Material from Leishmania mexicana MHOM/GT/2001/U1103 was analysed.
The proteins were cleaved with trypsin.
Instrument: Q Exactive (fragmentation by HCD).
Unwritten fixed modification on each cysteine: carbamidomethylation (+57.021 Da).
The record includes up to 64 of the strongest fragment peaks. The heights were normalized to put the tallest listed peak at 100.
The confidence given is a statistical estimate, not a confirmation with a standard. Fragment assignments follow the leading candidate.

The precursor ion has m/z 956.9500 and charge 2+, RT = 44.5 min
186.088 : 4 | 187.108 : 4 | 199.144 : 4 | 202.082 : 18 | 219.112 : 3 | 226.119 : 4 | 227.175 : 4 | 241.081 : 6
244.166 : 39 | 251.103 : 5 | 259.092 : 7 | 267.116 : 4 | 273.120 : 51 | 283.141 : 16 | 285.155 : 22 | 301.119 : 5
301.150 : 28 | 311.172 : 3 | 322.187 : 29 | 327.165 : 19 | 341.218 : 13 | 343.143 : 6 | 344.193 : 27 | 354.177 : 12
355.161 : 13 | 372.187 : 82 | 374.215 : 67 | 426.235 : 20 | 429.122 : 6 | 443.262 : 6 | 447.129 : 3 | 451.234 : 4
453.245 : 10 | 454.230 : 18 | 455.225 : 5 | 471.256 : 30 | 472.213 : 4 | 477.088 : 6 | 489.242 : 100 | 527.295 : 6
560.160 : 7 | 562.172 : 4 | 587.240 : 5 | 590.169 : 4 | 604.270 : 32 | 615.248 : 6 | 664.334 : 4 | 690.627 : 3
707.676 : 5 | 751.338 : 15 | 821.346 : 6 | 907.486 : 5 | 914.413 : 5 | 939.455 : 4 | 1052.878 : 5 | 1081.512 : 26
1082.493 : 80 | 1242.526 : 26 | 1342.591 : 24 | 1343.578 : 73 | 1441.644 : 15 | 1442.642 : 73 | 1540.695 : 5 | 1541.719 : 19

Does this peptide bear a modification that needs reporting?
Yes, it bears deamidation on N13.

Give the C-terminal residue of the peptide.
R (arginine).

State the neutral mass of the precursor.
The calculation (m/z − 1.00728) × 2 returns 1911.885 Da.

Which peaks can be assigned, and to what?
{"y3 +AQR": 374.215, "y4 +D": 489.242, "y5 +N[+0.9840]": 604.270, "y6 +F": 751.338, "y7 +Y": 914.413, "y9 +PA": 1082.493, "y10 +C": 1242.526, "y11 +T": 1343.578, "y12 +V": 1442.642, "y13 +V": 1541.719, "b2 +VS": 187.108, "b3 +N": 301.150, "b4 +A": 372.187, "b5 +V": 471.256, "y4-NH3": 472.213, "y5-NH3": 587.240, "b3-H2O": 283.141, "b4-H2O": 354.177, "b4-NH3": 355.161, "b5-H2O": 453.245, "b5-NH3": 454.230, "a4": 344.193, "a5": 443.262, "internal NA": 186.088, "internal VV": 199.144, "internal SN": 202.082, "internal SNA": 273.120, "internal NAV": 285.155}

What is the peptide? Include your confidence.
- VSNAVVTCPAYFN[+0.9840]DAQR, probability 0.99

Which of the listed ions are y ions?
y3, y4, y5, y6, y7, y9, y10, y11, y12 and y13.

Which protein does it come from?
Heat shock 70-related protein 1, mitochondrial (LMXM_29_2490, E9B121), residues 160 to 176 (not unique: other genes encoding it, 3).

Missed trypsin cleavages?
None were missed.